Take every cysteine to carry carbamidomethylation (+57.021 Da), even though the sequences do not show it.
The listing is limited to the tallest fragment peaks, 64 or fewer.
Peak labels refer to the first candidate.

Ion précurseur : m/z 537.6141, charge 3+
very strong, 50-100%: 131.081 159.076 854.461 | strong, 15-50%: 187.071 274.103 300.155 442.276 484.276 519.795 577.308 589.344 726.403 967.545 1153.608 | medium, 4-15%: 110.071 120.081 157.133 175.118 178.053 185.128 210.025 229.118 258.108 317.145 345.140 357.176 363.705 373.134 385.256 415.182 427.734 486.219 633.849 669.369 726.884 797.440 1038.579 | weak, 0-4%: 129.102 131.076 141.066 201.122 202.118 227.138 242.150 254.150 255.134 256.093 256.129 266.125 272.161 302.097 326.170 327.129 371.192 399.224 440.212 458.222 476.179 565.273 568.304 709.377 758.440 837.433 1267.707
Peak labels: 175.118 -> y1, 385.256 -> y3, 442.276 -> y4, 589.344 -> y5, 726.403 -> y6, 363.705 -> y6^2+, 797.440 -> y7, 399.224 -> y7^2+, 854.461 -> y8, 427.734 -> y8^2+, 967.545 -> y9, 484.276 -> y9^2+, 1038.579 -> y10, 519.795 -> y10^2+, 1153.608 -> y11, 577.308 -> y11^2+, 633.849 -> y12^2+, 669.369 -> y13^2+, 726.884 -> y14^2+, 159.076 -> b2, 274.103 -> b3, 345.140 -> b4, 458.222 -> b5, 709.377 -> y6-17, 837.433 -> y8-17, 568.304 -> y11-18^2+, 141.066 -> b2-18, 256.093 -> b3-18, 327.129 -> b4-18, 440.212 -> b5-18, 131.081 -> a2, 317.145 -> a4, 157.133 -> internal AI-28, 185.128 -> internal AI, 187.071 -> internal AD, 201.122 -> internal ID-28, 229.118 -> internal ID, 242.150 -> internal ALG, 258.108 -> internal ADA, 266.125 -> internal GAH, 300.155 -> internal DAI, 357.176 -> internal DALG, 371.192 -> internal ADAI, 415.182 -> internal DAID, 110.071 -> immonium H, 120.081 -> immonium F
Leading candidate: SADAIDALGAHFGPLR 99%
Modifications: none | Precursor error: -0.5 ppm | Backbone bonds with an ion: 13 of 15 | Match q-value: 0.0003 | Neutral mass: 1609.820 Da

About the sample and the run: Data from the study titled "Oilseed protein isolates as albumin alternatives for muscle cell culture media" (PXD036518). Alkaline extraction (pH 12.5), acid precipitation (pH 4.5), resolubilization at pH 7.2, 3 kDa ultrafiltration; DTT/IAA, S-trap trypsin digestion; nanoLC C18 100-min gradient, Orbitrap Exploris 480 DDA. Sample conditions: organism: Brassica napus; material: rapeseed protein isolate; extract: alkaline extraction, acid precipitation, soluble at pH 7.2, ultrafiltration 3 kDa. Digestion enzyme: trypsin. Instrument = Orbitrap Exploris 480; fragmentation = HCD.